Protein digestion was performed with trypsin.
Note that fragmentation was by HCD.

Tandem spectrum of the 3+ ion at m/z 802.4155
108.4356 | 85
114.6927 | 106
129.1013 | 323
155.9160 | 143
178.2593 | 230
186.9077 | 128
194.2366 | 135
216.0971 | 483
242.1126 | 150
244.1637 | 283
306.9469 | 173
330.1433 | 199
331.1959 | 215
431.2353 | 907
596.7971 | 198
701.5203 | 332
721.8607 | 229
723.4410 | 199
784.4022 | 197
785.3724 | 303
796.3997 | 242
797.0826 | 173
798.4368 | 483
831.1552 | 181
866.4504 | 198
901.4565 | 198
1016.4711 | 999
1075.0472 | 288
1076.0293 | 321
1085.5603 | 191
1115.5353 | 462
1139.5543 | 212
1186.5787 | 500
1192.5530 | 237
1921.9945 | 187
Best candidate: KQDTTTPVVDKHEQPQIESPK
Confidence: 90%
Error: +0.5 ppm
Intensity explained: 22%
Bond coverage: 6 of 20
Measured neutral mass: 2404.225 Da
Order not fixed by the main ion series: K1-Q2, D3-D10, H12-Q14, P15-E18, P20-K21
Assignments: 798.4368 y7; 129.1013 y1-H2O; 1075.0472 y19²⁺; 244.1637 y2; 796.3997 p-H2O³⁺; 331.1959 y3; 596.7971 y10²⁺; 1085.5603 b10